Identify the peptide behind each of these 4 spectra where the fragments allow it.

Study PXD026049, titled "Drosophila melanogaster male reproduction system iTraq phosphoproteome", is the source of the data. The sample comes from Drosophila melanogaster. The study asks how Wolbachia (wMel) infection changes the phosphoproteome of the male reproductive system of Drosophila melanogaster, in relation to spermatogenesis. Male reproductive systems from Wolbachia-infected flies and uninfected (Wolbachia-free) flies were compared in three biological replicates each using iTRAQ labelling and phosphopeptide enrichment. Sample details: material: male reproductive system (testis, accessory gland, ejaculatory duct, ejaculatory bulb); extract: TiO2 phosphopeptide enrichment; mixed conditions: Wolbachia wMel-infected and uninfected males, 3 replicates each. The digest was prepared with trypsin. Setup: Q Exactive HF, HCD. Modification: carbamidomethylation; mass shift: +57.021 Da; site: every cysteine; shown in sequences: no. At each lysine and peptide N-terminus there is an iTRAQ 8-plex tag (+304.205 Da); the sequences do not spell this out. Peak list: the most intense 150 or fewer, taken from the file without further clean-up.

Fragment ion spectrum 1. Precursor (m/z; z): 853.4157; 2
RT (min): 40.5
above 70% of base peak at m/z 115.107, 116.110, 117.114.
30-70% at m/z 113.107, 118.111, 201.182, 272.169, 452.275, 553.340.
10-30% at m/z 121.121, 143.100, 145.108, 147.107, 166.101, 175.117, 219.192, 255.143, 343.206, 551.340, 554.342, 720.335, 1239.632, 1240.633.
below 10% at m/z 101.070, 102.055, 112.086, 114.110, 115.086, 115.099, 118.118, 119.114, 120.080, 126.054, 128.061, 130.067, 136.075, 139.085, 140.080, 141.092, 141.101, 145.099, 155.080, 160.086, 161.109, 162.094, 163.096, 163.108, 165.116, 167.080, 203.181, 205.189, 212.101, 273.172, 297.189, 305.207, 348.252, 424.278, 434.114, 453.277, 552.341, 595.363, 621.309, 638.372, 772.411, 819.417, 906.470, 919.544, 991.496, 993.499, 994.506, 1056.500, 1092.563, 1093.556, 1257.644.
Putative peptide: FVSSM[Oxidation]NS[Phospho]PLAPR
Conf.: 70%
Close rivals: FVSS[Phospho]M[Oxidation]NSPLAPR - 25%
Peak assignments, taking the likeliest candidate: tag reporter (116.110) | tag reporter (115.107) | tag reporter (117.114) | tag reporter (113.107) | y2 (272.169) | tag reporter (118.111) | y5 (553.340) | b1 (452.275) | tag reporter (121.121) | y1 (175.117) | y3 (343.206) | y2-NH3 (255.143) | y5 M+1 (554.342) | y6 (720.335) | b2 (551.340) | a1 (424.278) | cleaved tag (305.207) | imm. R-NH3 (112.086) | b1 M+1 (453.277) | y2 M+1 (273.172) | tag reporter (114.110) | b3 (638.372) | tag reporter (119.114) | b2 M+1 (552.341) | tag reporter (118.118)

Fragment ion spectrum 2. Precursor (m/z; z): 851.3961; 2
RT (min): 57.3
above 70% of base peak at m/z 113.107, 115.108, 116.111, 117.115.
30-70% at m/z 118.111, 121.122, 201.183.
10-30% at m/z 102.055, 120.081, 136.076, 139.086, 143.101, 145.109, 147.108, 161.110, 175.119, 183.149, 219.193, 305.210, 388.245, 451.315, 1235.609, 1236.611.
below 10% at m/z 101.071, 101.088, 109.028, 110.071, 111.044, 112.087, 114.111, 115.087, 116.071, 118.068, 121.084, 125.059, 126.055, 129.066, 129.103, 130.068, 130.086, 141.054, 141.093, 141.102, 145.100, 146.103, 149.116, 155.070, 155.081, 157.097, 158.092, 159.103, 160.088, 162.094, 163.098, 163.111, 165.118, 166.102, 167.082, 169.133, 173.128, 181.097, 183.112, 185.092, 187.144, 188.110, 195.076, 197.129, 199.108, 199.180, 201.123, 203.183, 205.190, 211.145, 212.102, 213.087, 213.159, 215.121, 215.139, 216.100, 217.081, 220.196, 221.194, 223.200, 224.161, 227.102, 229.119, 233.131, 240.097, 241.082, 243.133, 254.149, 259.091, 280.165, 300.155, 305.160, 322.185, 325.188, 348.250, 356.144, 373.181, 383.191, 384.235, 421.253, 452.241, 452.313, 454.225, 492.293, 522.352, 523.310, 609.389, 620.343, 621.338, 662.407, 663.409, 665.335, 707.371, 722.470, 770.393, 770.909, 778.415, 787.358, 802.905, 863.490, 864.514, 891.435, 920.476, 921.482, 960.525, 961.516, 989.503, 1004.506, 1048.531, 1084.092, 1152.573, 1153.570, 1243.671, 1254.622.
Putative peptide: M[Oxidation]YS[Phospho]GLEEAVFR
Conf.: 90%
Close rivals: none close
PTMs: oxidation on M1 and phosphorylation on S3
Stretches of unproven order: Y2-S3, G4-E6
Peak assignments: tag reporter (116.111) | tag reporter (115.108) | tag reporter (117.115) | tag reporter (113.107) | tag reporter (118.111) | tag reporter (121.122) | y1 (175.119) | imm. E (102.055) | imm. Y (136.076) | cleaved tag (305.210) | y10-H3PO4 (1152.573) | imm. R-NH3 (112.087) | b1 (452.241) | y4 (492.293) | y9-H3PO4 (989.503) | y2-NH3 (305.160) | y5 (621.338) | y8 (920.476) | tag reporter (114.111) | y10-H3PO4 M+1 (1153.570) | y1-NH3 (158.092) | y8 M+1 (921.482) | y3 (421.253) | y2 (322.185)

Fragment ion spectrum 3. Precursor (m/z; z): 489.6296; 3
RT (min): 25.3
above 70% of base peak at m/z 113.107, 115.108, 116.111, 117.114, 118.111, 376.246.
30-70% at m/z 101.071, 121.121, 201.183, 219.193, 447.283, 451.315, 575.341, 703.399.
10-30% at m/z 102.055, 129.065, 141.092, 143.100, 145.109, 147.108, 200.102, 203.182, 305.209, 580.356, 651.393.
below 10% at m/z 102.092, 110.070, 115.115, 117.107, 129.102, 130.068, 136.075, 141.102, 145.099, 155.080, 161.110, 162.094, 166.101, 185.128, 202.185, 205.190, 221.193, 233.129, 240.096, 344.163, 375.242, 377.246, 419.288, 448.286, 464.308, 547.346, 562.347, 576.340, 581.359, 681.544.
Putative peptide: AAQQLAEK
Conf.: 99%
Close rivals: none close
PTMs: only the fixed ones
Stretches of unproven order: none
Peak assignments: tag reporter (117.114) | tag reporter (116.111) | b1 (376.246) | tag reporter (115.108) | tag reporter (118.111) | tag reporter (113.107) | imm. Q (101.071) | b2 (447.283) | tag reporter (121.121) | b3 (575.341) | b4 (703.399) | y1 (451.315) | internal AQ (200.102) | y3 (651.393) | y2 (580.356) | imm. E (102.055) | cleaved tag (305.209) | y2-H2O (562.347) | b2 M+1 (448.286) | tag reporter (115.115) | y2 M+1 (581.359) | b3 M+1 (576.340) | a2 (419.288) | b1 M+1 (377.246) | tag reporter (117.107) | internal LA (185.128) | a3 (547.346)

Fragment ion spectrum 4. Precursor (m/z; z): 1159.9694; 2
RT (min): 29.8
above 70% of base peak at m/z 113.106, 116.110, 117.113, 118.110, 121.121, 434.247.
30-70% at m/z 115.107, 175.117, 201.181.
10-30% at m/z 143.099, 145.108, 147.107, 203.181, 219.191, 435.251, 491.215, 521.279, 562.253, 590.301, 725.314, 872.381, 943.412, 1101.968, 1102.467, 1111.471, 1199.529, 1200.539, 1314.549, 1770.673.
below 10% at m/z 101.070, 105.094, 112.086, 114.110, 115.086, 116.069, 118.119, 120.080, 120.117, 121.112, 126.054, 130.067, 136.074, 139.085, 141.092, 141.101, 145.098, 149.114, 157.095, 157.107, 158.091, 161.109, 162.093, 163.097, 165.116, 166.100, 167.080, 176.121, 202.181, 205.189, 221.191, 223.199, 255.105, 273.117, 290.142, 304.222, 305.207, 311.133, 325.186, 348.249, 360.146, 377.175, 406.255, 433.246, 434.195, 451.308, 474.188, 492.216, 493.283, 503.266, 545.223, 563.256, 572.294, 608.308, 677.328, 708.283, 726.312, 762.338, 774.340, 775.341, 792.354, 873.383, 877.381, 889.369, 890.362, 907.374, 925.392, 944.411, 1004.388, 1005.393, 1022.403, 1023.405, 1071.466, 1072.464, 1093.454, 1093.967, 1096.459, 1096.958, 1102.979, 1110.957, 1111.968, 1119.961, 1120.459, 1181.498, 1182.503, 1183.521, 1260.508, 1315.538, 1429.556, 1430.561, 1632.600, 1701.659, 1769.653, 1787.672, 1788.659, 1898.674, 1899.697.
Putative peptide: ESSS[Phospho]DDDQQAFYAGGSDR
Conf.: 90%
Close rivals: ESS[Phospho]SDDDQQAFYAGGSDR - 10%
PTMs: phosphorylation on S4
Stretches of unproven order: S4-D5
Peak assignments, taking the likeliest candidate: tag reporter (116.110) | b1 (434.247) | tag reporter (117.113) | tag reporter (113.106) | tag reporter (118.110) | tag reporter (121.121) | tag reporter (115.107) | y1 (175.117) | y5 (491.215) | y7 (725.314) | y6 (562.253) | b2 (521.279) | y11 (1199.529) | y9 (943.412) | y11 M+1 (1200.539) | y12 (1314.549) | y8 (872.381) | b1 M+1 (435.251) | b3-H2O (590.301) | cleaved tag (305.207) | a1 (406.255) | prec-H3PO4^2 (1110.957) | imm. R-NH3 (112.086) | y13 (1429.556) | b7-H3PO4 (1022.403) | y5-NH3 (474.188) | y13 M+1 (1430.561) | y2-NH3 (273.117) | y11-NH3 (1182.503) | y4 (434.195) | b2-H2O (503.266) | b5-H3PO4 (792.354) | y1-NH3 (158.091) | y7 M+1 (726.312) | y8 M+1 (873.383) | y9 M+1 (944.411) | y3 (377.175) | b4-H3PO4 (677.328) | imm. Y (136.074) | y9-H2O (925.392) | a2 (493.283) | y17-H3PO4 (1787.672) | y5 M+1 (492.216) | tag reporter (114.110) | y6 M+1 (563.256) | y3-NH3 (360.146) | y1-H2O (157.107) | internal FY (311.133) | tag reporter (121.112) | y11-H2O (1181.498) | tag reporter (118.119) | b6-H3PO4 (907.374) | y10 M+1 (1072.464) | b7-H3PO4 M+1 (1023.405) | y7-NH3 (708.283) | y6-NH3 (545.223) | y1 M+1 (176.121) | y10 (1071.466) | y2 (290.142) | tag reporter (120.117) | b3 (608.308) | imm. Q (101.070)